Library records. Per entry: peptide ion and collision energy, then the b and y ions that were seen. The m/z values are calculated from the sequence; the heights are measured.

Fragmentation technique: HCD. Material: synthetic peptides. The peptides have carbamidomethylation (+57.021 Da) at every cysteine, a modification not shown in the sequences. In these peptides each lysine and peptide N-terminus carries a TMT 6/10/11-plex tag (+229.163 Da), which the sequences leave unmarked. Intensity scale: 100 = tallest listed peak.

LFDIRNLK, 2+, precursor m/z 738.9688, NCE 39
<peaks>
1134.683 [4] [y7+]
1101.662 [2] [b7+]
987.615 [3] [y6+]
874.535 [3] [b5+]
872.588 [44] [y5+]
759.504 [2] [y4+]
605.350 [57] [b3+]
603.403 [13] [y3+]
567.845 [2] [y7++]
551.335 [1] [b7++]
494.793 [3] [b6++]
494.311 [4] [y6++]
490.323 [7] [b2+]
489.360 [9] [y2+]
437.771 [2] [b5++]
436.798 [100] [y5++]
380.256 [4] [y4++]
376.276 [18] [y1+]
343.254 [22] [b1+]
</peaks>

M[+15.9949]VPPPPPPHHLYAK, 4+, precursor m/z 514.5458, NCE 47
<peaks>
1094.631 [2] [y7+]
997.578 [2] [y6+]
860.519 [8] [y5+]
723.460 [15] [y4+]
644.872 [2] [y9++]
610.376 [24] [y3+]
596.345 [10] [y8++]
547.819 [3] [y7++]
499.293 [4] [y6++]
476.274 [100] [b2+]
447.313 [14] [y2+]
430.763 [6] [y5++]
377.206 [55] [b1+]
376.276 [13] [y1+]
</peaks>

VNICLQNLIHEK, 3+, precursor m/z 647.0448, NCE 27
<peaks>
1297.750 [10] [b9+]
1184.666 [9] [b8+]
1071.582 [9] [b7+]
982.588 [3] [y6+]
957.539 [8] [b6+]
829.480 [10] [b5+]
805.948 [5] [y11++]
782.429 [15] [b11++]
755.461 [24] [y4+]
717.908 [23] [b10++]
716.396 [16] [b4+]
692.384 [2] [y9++]
642.377 [100] [y3+]
612.369 [2] [y8++]
556.366 [6] [b3+]
555.827 [2] [y7++]
505.318 [34] [y2+]
491.798 [8] [y6++]
443.282 [1] [b2+]
434.776 [6] [y5++]
378.234 [20] [y4++]
376.276 [24] [y1+]
329.239 [4] [b1+]
321.692 [68] [y3++]
</peaks>

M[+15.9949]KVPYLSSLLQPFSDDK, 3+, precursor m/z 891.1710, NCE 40
<peaks>
1493.880 [1] [b9+]
1465.774 [1] [y11+]
1380.796 [3] [b8+]
1293.764 [1] [b7+]
1291.710 [1] [y9+]
1206.732 [2] [b6+]
1178.625 [7] [y8+]
1093.648 [2] [b5+]
1065.541 [4] [y7+]
937.483 [100] [y6+]
868.015 [1] [b11++]
840.430 [27] [y5+]
833.532 [11] [b3+]
803.986 [3] [b10++]
747.444 [13] [b9++]
734.464 [6] [b2+]
693.362 [45] [y4+]
690.902 [47] [b8++]
647.386 [29] [b7++]
606.330 [17] [y3+]
603.870 [21] [b6++]
547.328 [21] [b5++]
491.303 [51] [y2+]
469.245 [4] [y6++]
465.796 [1] [b4++]
417.270 [15] [b3++]
377.206 [2] [b1+]
376.276 [75] [y1+]
367.735 [3] [b2++]
</peaks>

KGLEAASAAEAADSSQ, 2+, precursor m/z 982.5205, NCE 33
<peaks>
1643.901 [2] [b13+]
1528.874 [2] [b12+]
1457.836 [6] [b11+]
1386.799 [10] [b10+]
1257.757 [10] [b9+]
1186.720 [11] [b8+]
1115.682 [8] [b7+]
1028.651 [12] [b6+]
957.613 [8] [b5+]
909.486 [9] [b15++]
886.576 [9] [b4+]
865.970 [23] [b14++]
822.454 [92] [b13++]
778.321 [2] [y8+]
764.940 [33] [b12++]
757.534 [5] [b3+]
729.422 [76] [b11++]
707.284 [2] [y7+]
693.903 [100] [b10++]
644.450 [1] [b2+]
629.382 [46] [b9++]
593.863 [32] [b8++]
587.428 [8] [b1+]
578.242 [5] [y6+]
507.205 [5] [y5+]
436.167 [4] [y4+]
321.140 [5] [y3+]
234.108 [15] [y2+]
147.076 [16] [y1+]
</peaks>

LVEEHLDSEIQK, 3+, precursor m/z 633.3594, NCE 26
<peaks>
1281.652 [1] [b9+]
1065.578 [1] [b7+]
1061.604 [10] [y7+]
950.551 [3] [b6+]
948.520 [39] [y6+]
837.467 [14] [b5+]
833.493 [25] [y5+]
778.412 [1] [y11++]
761.901 [19] [b11++]
746.461 [14] [y4+]
700.408 [18] [b4+]
697.872 [54] [b10++]
664.356 [11] [y9++]
641.330 [100] [b9++]
617.418 [44] [y3+]
599.835 [6] [y8++]
576.809 [25] [b8++]
571.365 [12] [b3+]
533.293 [69] [b7++]
531.306 [5] [y7++]
504.334 [72] [y2+]
475.779 [34] [b6++]
442.323 [1] [b2+]
419.237 [68] [b5++]
376.276 [27] [y1+]
343.254 [1] [b1+]
309.213 [3] [y3++]
252.671 [1] [y2++]
</peaks>